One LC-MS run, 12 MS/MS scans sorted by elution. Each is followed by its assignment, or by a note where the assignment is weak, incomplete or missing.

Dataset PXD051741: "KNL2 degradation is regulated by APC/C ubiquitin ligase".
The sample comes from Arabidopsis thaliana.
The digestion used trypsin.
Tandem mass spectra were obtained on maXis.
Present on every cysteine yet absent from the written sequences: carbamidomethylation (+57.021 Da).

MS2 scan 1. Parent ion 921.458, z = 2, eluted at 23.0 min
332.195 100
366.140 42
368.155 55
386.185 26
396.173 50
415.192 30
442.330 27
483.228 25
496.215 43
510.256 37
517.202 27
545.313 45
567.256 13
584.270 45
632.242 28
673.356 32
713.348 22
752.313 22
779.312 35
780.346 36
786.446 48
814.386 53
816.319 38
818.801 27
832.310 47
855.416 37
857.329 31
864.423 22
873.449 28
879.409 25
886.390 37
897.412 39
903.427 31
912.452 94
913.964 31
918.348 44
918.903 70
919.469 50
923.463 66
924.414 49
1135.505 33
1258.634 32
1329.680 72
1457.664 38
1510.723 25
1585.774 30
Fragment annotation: 332.20 [y3 +GQK], 545.31 [y5 +NV], 673.36 [y6 +Q], 786.45 [y7 +L], 1258.63 [y11], 1329.68 [y12 +A], 1585.77 [y14 +QQ], 584.27 [b5], 1510.72 [b13], 368.16 [b3-NH3], 496.22 [b4-NH3], 567.26 [b5-NH3], 912.45 [precursor-H2O²⁺]
Best hit: QQQQATENQLQNVGQK
Confidence: highly likely
Mods: none | Theoretical neutral mass: 1840.9028 Da

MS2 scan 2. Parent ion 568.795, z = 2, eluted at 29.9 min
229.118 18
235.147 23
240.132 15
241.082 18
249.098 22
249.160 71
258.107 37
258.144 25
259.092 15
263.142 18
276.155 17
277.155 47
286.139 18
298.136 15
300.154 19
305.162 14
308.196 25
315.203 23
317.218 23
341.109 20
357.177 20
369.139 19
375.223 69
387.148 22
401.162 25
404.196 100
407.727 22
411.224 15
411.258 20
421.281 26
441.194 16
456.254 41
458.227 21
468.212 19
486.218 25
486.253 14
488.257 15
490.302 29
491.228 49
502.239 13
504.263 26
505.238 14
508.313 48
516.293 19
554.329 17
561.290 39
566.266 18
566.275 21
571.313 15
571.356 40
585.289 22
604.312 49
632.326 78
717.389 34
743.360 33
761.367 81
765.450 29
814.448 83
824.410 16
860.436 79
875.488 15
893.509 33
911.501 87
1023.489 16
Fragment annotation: 276.16 [y2 +EK], 375.22 [y3 +V], 504.26 [y4 +E], 561.29 [y5 +G], 632.33 [y6 +A], 761.37 [y7 +E], 860.44 [y8 +V], 1023.49 [y9 +Y], 277.16 [b2 +LY], 258.14 [y2-H2O], 486.25 [y4-H2O], 743.36 [y7-H2O], 249.16 [a2], 258.11 [internal EAG], 286.14 [internal GEV], 300.15 [internal VEA], 357.18 [internal VEAG], 387.15 [internal EAGE]
Best hit: LYVEAGEVEK
Confidence: almost certain
Mods: none | Theoretical neutral mass: 1135.5761 Da

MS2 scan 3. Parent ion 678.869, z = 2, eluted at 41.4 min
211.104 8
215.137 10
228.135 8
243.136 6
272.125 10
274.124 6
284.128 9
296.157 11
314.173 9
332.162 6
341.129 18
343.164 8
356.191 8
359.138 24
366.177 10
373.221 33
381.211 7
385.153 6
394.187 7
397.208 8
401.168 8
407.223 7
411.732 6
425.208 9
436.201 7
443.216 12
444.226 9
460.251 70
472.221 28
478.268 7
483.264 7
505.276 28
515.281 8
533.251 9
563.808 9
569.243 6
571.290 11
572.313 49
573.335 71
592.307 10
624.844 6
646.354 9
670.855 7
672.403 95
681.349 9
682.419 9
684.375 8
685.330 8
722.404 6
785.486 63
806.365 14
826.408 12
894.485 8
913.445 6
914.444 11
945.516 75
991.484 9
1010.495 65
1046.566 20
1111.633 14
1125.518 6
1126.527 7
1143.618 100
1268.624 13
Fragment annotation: 373.22 [y3 +PTR], 460.25 [y4 +S], 573.34 [y5 +L], 672.40 [y6 +V], 785.49 [y7 +L], 945.52 [y8 +C], 1046.57 [y9 +T], 1143.62 [y10 +P], 572.31 [y10²⁺], 685.33 [b6], 356.19 [y3-NH3], 341.13 [internal PTC-H2O], 359.14 [internal PTC], 472.22 [internal PTCL], 571.29 [internal PTCLV], 684.38 [internal PTCLVL]
Best hit: VNPTCLVLSPTR
Confidence: almost certain
Mods: only the fixed ones | Theoretical neutral mass: 1355.7231 Da

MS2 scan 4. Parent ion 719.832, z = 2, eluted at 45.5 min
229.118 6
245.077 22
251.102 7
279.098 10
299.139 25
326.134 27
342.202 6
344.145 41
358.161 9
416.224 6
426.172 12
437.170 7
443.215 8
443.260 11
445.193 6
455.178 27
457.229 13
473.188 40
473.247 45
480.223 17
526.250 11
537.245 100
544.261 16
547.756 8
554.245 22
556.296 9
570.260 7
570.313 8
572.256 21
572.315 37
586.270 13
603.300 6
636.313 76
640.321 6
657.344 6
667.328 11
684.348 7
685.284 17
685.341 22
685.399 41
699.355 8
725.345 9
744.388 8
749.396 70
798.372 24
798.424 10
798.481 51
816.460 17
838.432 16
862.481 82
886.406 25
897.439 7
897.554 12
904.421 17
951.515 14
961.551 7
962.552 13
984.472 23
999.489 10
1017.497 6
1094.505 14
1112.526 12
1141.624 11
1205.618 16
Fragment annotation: 570.26 [y4], 685.28 [y5 +D], 798.37 [y6 +I], 897.44 [y7 +V], 984.47 [y8 +S], 1112.53 [y9 +Q], 299.14 [a2]
Best hit: YYQSVIDEMYK
Confidence: highly likely
Mods: none | Theoretical neutral mass: 1437.6486 Da

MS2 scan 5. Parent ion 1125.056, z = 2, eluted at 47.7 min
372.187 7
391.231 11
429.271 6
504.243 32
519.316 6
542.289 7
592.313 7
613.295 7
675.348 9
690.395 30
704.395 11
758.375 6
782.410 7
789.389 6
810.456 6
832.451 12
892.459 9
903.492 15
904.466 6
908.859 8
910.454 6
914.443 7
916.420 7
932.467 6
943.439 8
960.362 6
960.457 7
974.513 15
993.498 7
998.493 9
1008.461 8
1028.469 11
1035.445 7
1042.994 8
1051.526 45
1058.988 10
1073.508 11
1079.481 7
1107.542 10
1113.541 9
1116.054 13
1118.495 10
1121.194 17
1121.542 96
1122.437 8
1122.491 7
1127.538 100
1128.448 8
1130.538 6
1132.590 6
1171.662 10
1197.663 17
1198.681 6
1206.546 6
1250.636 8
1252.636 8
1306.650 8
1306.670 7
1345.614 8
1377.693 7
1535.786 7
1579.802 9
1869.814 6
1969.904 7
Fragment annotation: 519.32 [y5], 704.40 [y7 +NA], 832.45 [y8 +Q], 903.49 [y9 +A], 974.51 [y10 +A], 1132.59 [y12 +SA], 1306.65 [y14 +SS], 1377.69 [y15 +A], 542.29 [b4], 758.38 [b6 +ES], 943.44 [b8 +NA], 1051.53 [y21-H2O²⁺], 1116.05 [precursor-H2O²⁺]
Best hit: EWLLESNASSSAAAQNASATIK
Confidence: highly likely
Mods: none | Theoretical neutral mass: 2248.0972 Da

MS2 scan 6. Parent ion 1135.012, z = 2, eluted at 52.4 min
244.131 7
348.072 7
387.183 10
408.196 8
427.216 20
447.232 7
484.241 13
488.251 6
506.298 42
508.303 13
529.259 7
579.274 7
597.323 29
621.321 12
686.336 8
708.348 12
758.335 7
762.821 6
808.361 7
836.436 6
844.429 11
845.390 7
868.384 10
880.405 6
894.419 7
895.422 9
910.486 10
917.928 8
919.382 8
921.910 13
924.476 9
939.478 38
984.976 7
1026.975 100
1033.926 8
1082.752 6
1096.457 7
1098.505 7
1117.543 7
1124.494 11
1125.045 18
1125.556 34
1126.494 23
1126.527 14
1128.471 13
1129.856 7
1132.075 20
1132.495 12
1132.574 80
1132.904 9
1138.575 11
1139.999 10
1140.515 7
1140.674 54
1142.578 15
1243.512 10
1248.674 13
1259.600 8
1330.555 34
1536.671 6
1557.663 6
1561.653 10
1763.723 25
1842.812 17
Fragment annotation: 506.30 [y4], 621.32 [y5 +D], 708.35 [y6 +S], 894.42 [y8 +GE], 1243.51 [y11 +M[Oxidation]SD], 1330.56 [y12 +S], 1557.66 [y14 +NL], 1842.81 [y17 +GLD], 921.91 [y17²⁺], 1026.98 [y19²⁺ +PI], 427.22 [b4], 484.24 [b5 +G], 597.32 [b6 +L], 939.48 [b9 +DNL], 1561.65 [b15], 1763.72 [b17 +SD], 1126.49 [precursor-NH3²⁺]
Best hit: TDPIGLDNLSM[Oxidation]SDGESDPVYK
Confidence: almost certain
Mods: oxidation on M11 | Theoretical neutral mass: 2268.0104 Da

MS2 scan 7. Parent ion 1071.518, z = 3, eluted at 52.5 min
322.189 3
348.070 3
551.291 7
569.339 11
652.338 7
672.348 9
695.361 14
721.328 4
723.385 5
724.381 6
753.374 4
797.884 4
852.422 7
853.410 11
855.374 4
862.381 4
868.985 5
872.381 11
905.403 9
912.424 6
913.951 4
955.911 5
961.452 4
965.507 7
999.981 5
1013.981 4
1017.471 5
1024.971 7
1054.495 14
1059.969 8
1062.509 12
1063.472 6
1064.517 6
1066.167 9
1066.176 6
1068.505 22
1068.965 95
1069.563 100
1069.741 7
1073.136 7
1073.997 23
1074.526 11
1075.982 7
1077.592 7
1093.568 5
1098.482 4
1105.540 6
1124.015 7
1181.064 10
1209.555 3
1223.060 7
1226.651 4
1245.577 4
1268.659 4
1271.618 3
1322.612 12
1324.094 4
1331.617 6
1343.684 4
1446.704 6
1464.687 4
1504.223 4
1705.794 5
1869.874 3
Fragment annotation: 322.19 [y2 +FR], 551.29 [y4 +TQ], 652.34 [y5 +T], 723.39 [y6 +A], 852.42 [y7 +E], 965.51 [y8 +L], 1093.57 [y9 +Q], 695.36 [y12²⁺ +PQA], 1869.87 [y16], 1322.61 [y23²⁺], 569.34 [b5], 1343.68 [b12], 672.35 [b12²⁺], 912.42 [b16²⁺], 1024.97 [b18²⁺ +PQ], 1181.06 [b21²⁺ +AQL], 1245.58 [b22²⁺ +E], 1331.62 [b24²⁺ +AT], 1068.51 [y19-H2O²⁺]
Best hit: RLEGIPM[Oxidation]M[Oxidation]VQGVYSDDPQAQLEATTQFR
Confidence: highly likely
Mods: oxidation on M7 and oxidation on M8 | Theoretical neutral mass: 3211.5278 Da

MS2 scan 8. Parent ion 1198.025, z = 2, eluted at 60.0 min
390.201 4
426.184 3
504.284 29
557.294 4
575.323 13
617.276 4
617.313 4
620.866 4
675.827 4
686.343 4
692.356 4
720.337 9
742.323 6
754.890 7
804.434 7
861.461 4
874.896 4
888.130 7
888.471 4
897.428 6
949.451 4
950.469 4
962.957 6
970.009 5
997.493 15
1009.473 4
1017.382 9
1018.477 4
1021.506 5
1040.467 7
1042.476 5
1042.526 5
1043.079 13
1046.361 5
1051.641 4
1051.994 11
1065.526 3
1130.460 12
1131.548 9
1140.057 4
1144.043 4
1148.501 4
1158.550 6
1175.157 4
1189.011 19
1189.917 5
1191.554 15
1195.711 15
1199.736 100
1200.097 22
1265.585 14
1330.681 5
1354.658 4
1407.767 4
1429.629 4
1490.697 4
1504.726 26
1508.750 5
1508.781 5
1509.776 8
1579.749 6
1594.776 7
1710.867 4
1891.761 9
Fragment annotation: 504.28 [y4], 575.32 [y5 +A], 804.43 [y7 +TQ], 1265.59 [y11], 1017.38 [b8], 1130.46 [b9 +I], 1891.76 [b16], 390.20 [y3-NH3], 686.34 [y6-NH3], 1189.01 [precursor-H2O²⁺]
Best hit: DQEEWEEAINEAM[Oxidation]TQAPLM[Oxidation]K
Confidence: highly likely
Mods: oxidation on M13 and oxidation on M19 | Theoretical neutral mass: 2394.0355 Da

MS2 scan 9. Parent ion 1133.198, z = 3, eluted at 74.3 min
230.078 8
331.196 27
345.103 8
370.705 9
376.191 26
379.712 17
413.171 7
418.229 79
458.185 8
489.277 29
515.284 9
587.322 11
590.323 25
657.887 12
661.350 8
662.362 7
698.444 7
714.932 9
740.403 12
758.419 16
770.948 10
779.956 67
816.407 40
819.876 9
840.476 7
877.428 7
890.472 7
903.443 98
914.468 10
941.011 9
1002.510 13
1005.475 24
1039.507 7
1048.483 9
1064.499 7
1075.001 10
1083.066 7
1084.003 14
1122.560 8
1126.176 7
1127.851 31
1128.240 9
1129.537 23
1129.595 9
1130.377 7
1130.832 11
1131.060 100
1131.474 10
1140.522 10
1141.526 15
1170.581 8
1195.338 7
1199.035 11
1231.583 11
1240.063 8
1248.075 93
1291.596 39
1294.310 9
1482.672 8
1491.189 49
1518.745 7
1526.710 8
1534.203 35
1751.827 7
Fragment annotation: 331.20 [y3 +PSK], 418.23 [y4 +S], 816.41 [y8], 903.44 [y9 +S], 1002.51 [y10 +V], 1231.58 [y12 +DN], 819.88 [b14²⁺], 1751.83 [b15 +L], 1048.48 [b18²⁺ +QES], 1084.00 [b19²⁺ +A], 1141.53 [b20²⁺ +D], 1248.08 [b22²⁺ +NV], 1291.60 [b23²⁺ +S], 1534.20 [b28²⁺], 1170.58 [y22-NH3²⁺], 1075.00 [b19-H2O²⁺], 230.08 [internal DN]
Best hit: NPDDHDALYNWALILQESADNVSPDSVSPSK
Confidence: highly likely
Mods: none | Theoretical neutral mass: 3396.5746 Da

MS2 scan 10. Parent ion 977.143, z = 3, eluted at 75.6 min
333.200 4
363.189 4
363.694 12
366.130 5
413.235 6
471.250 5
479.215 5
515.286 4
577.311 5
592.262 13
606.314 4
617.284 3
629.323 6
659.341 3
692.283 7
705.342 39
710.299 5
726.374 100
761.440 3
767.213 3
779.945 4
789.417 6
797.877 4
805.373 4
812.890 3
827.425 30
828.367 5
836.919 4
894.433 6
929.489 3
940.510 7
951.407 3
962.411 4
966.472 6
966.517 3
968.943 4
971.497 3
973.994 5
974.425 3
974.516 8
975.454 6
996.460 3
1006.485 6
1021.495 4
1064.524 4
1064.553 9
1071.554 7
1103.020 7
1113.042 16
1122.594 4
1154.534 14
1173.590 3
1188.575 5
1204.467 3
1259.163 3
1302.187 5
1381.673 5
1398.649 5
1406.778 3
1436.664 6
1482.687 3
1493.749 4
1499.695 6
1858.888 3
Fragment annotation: 629.32 [y5], 726.37 [y6 +P], 363.69 [y6²⁺], 827.43 [y7 +T], 940.51 [y8 +L], 1071.55 [y9 +M], 1436.66 [y12 +SYD], 1064.52 [y19²⁺], 1113.04 [y20²⁺ +P], 471.25 [b4], 705.34 [b6 +YA], 1006.49 [b9 +PGF], 1493.75 [b14], 1858.89 [b17 +SYD], 366.13 [internal SYD], 479.22 [internal ISYD]
Best hit: LIDEYAPGFSSSIISYDMLTPPDLER
Confidence: highly likely
Mods: none | Theoretical neutral mass: 2928.4103 Da

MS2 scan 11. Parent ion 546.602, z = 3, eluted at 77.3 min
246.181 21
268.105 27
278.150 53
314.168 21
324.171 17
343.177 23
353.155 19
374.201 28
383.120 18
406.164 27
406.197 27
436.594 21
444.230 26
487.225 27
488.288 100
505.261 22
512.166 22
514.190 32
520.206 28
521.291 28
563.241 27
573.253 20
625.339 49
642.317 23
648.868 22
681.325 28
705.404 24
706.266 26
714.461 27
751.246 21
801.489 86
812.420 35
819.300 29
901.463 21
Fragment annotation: 278.15 [y2 +MK], 488.29 [y4 +PI], 714.46 [y6 +LL], 801.49 [y7 +S], 706.27 [b7], 819.30 [b8-H2O]
Best hit: DGGFEEAMSLLPIMK
Confidence: highly likely
Mods: none | Theoretical neutral mass: 1636.7841 Da

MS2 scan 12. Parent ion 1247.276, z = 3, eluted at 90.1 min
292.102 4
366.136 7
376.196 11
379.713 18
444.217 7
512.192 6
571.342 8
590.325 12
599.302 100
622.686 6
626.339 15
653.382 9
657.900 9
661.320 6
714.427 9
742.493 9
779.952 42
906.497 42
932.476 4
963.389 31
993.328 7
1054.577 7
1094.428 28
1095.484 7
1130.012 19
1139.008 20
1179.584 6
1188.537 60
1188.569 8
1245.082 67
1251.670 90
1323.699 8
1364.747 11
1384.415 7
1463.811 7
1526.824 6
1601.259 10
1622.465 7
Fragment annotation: 599.30 [y5], 906.50 [y8 +PPL], 1251.67 [y11 +PTF], 626.34 [y11²⁺], 1364.75 [y12 +L], 1463.81 [y13 +V], 1323.70 [y25²⁺], 963.39 [b9], 1094.43 [b10 +M]
Best hit: ESSDDQSTIMPEEVAVEAVTSAVLPTFPPLPEEPK
Confidence: about even